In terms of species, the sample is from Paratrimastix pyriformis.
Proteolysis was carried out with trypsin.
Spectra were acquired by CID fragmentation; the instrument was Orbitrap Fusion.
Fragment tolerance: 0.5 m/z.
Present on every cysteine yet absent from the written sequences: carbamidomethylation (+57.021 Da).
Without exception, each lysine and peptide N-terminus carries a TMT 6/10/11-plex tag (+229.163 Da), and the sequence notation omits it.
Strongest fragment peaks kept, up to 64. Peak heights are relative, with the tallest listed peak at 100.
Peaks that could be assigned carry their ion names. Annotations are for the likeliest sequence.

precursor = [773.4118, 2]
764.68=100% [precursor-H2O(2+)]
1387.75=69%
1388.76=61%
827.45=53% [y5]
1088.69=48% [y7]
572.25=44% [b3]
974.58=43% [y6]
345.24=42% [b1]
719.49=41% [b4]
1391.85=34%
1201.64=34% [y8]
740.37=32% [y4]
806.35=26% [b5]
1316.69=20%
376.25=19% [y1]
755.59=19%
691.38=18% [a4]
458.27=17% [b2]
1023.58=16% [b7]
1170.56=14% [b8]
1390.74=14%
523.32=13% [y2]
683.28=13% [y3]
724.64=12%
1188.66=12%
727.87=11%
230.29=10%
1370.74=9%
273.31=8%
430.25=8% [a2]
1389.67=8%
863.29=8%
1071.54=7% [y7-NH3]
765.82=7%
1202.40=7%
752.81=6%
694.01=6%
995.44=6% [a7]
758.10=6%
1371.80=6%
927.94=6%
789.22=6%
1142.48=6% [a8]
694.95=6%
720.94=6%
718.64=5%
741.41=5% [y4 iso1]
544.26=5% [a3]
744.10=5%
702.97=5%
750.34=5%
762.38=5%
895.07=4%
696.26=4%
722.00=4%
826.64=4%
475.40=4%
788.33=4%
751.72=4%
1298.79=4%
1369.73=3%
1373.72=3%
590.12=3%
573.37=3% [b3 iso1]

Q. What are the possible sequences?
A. DLNFSGCFK (99%)

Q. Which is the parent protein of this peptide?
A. Ras-related protein Rab-32 (PAPYR_10759, A0ABQ8U575), residues 143 to 151.

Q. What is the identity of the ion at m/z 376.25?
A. m/z 376.25: y1, the last residue (K), charge 1+.

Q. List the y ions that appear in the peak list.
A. y1, y2, y3, y4, y5, y6, y7 and y8.